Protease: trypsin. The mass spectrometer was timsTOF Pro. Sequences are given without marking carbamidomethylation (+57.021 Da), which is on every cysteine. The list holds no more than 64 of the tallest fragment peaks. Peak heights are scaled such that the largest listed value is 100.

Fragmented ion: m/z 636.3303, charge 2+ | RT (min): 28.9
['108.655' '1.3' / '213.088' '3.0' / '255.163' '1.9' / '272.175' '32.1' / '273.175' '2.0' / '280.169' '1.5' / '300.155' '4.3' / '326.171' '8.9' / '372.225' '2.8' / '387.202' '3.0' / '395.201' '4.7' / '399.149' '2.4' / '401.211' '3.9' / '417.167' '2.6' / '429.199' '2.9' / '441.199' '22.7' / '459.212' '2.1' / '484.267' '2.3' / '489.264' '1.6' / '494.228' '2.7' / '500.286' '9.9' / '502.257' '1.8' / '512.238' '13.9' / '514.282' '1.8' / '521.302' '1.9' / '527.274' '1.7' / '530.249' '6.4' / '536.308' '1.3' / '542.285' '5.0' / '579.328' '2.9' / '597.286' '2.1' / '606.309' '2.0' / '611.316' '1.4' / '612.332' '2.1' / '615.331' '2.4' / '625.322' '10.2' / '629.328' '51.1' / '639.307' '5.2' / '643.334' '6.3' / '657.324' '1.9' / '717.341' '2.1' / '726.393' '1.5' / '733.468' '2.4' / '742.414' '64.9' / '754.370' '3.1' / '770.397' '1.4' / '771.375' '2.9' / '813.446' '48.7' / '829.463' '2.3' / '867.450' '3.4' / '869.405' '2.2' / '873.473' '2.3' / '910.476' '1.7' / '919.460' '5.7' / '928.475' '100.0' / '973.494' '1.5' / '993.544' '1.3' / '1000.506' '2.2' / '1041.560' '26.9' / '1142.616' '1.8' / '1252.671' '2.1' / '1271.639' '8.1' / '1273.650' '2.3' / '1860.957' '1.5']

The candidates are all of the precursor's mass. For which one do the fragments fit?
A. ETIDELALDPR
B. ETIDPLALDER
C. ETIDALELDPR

It is C, ETIDALELDPR. The matched b and y ions number 8 for A, 5 for B and 12 for C.

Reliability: very strong
Peak annotations:
y8: 928.475
y6: 742.414
y5: 629.328
y7: 813.446
y2: 272.175
y9: 1041.560
b4-H2O: 441.199
b5-H2O: 512.238
b6-H2O: 625.322
y4: 500.286
b3-H2O: 326.171
b5: 530.249
b6: 643.334
int. IDA: 300.155
b8-H2O: 867.450
b7-H2O: 754.370
y3: 387.202
b2-H2O: 213.088
int. DALE: 429.199
b4: 459.212
a5: 502.257
y10: 1142.616
y8-H2O: 910.476
y5-H2O: 611.316